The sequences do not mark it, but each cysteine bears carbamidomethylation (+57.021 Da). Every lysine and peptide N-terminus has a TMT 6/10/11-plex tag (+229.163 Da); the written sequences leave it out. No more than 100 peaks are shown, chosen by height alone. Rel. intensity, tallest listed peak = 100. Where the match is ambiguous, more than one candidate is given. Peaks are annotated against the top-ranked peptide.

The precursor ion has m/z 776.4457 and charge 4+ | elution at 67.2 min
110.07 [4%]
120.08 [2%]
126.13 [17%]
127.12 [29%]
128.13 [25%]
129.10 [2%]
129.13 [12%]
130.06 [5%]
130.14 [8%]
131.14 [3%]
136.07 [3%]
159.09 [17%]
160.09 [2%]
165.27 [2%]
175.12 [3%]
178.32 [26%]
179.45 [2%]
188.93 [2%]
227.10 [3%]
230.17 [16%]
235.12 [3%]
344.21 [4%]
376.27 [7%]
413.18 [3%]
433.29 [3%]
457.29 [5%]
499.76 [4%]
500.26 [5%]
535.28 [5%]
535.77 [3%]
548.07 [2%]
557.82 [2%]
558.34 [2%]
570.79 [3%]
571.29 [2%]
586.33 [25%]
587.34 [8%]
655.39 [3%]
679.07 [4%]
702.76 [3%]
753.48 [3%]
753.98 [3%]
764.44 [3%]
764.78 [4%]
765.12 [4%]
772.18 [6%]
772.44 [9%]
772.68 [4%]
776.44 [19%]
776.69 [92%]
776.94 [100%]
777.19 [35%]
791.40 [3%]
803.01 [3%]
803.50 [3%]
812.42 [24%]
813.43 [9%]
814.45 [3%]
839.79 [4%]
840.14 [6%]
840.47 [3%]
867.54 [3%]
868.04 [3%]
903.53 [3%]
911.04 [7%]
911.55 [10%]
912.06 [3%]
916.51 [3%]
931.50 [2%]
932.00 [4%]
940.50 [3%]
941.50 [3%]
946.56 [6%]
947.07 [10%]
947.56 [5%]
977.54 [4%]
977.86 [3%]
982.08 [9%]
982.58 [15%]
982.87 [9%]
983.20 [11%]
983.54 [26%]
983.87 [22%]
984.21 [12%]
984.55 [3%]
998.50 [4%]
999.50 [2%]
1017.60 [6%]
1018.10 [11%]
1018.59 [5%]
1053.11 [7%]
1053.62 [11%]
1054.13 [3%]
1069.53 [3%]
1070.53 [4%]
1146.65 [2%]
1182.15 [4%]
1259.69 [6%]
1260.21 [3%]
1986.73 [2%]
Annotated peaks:
126.13  reporter
127.12  reporter
128.13  reporter
129.13  reporter
130.14  reporter
131.14  reporter
159.09  immonium W
160.09  immonium W 13C
230.17  intact tag
344.21  b1
376.27  y1
413.18  int PEW
433.29  y2
457.29  b2
558.34  a3
586.33  b3
587.34  b3 13C
753.48  y7^2
753.98  y7^2 13C
764.44  y15^3
764.78  y15^3 13C
772.18  prec-NH3^4
772.44  prec-NH3^4 13C
772.68  prec-NH3^4 13C2
776.44  prec^4
803.01  y8^2
812.42  b5
813.43  b5 13C
867.54  y9^2
868.04  y9^2 13C
911.04  y10^2
911.55  y10^2 13C
946.56  y11^2
947.07  y11^2 13C
947.56  y11^2 13C2
982.08  y12^2
982.58  y12^2 13C
998.50  b6
999.50  b6 13C
1017.60  y13^2
1018.10  y13^2 13C
1053.11  y14^2
1053.62  y14^2 13C
1069.53  b7
Ranked matches: {"NLEPEWAAAASEVKEQTKGK": "very high"}
Modified residues: only the fixed ones
Calculated monoisotopic mass: 3101.7532 Da
Explained intensity: 44%
Cleavages seen: 14 of 19
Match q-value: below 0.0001
Taxon: Homo sapiens
Measured neutral mass: 3101.754 Da
Residues whose order the peaks leave open: P4-E5, K14-K18

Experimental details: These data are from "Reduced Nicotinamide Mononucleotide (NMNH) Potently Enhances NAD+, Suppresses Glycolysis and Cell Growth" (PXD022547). Sampled organism(s): Homo sapiens. Recorded for this sample: material: cultured cells. Proteolytic enzyme: trypsin. Note that the data were acquired on Orbitrap Fusion Lumos with HCD fragmentation.